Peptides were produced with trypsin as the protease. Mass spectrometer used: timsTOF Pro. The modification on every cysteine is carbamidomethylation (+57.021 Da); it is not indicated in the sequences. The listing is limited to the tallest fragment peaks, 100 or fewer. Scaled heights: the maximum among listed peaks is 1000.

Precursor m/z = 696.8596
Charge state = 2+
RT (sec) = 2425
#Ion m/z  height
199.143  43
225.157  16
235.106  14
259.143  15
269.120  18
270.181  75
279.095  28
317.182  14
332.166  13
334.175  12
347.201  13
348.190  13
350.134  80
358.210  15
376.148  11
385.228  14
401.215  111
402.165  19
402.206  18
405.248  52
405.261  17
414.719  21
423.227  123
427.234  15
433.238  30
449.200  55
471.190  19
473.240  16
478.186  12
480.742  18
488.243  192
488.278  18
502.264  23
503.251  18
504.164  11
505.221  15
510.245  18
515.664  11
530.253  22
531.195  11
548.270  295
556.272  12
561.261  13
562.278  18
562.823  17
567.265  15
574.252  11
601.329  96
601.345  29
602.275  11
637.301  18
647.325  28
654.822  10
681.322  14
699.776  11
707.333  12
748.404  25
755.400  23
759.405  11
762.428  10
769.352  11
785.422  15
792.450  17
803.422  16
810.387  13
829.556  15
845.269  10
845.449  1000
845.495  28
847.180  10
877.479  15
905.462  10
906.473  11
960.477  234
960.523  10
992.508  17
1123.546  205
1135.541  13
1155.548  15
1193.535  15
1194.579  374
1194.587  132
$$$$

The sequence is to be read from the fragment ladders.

The neutral mass of the precursor (m/z 696.8596, 2+) is 1391.705 Da.

y ladder (C-terminus first), start = water + proton (19.018):
y? 401.215: +382.197 = a gap, not read here
y? 488.243: +87.028 = S
y? 601.329: +113.086 = L/I
y? 748.404: +147.075 = F
y? 845.449: +97.045 = P
y? 960.477: +115.028 = D
y? 1123.546: +163.069 = Y
y? 1194.579: +71.033 = A
Step from the last y ion to MH+: 198.13 = maybe V + V

b series (read from the N-terminus; start 1.007, a proton):
b2 199.143: +198.136 = maybe V + V
b3 270.181: +71.038 = A
b4 433.238: +163.057 = Y
b5 548.270: +115.032 = D
b? 905.462: +357.192 = a gap, not read here
b? 992.508: +87.046 = S
Remainder from the last b ion to MH+ minus water: 382.19 = a gap, not read here

Putting the steps together: (198.136 Da)AYDPFLS(382.197 Da). This is not a full sequence. I and L are not distinguished.

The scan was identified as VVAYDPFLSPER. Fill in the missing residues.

198.136 = VV (calculated 198.137)
382.197 = PER (calculated 382.196)
Whole peptide: calculated 1391.709 Da, measured 1391.705.

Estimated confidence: 99%
Peaks accounted for:
m/z 199.143: b2+
m/z 235.106: internal AY
m/z 270.181: b3+
m/z 279.095: internal YD
m/z 334.175: internal VAY
m/z 348.190: internal FLS
m/z 350.134: internal AYD
m/z 358.210: internal PFL
m/z 376.148: internal YDP
m/z 401.215: y3+
m/z 405.248: a4+
m/z 414.719: y7-NH3++
m/z 423.227: y7++
m/z 433.238: b4+
m/z 449.200: internal VAYD
m/z 473.240: internal DPFL
m/z 480.742: y8++
m/z 488.243: y4+
m/z 530.253: b5-H2O+
m/z 548.270: b5+
m/z 562.278: y9++
m/z 601.329: y5+
m/z 647.325: y11++
m/z 748.404: y6+
m/z 845.449: y7+
m/z 877.479: a8+
m/z 905.462: b8+
m/z 906.473: b8+ M+1
m/z 960.477: y8+
m/z 992.508: b9+
m/z 1123.546: y9+
m/z 1194.579: y10+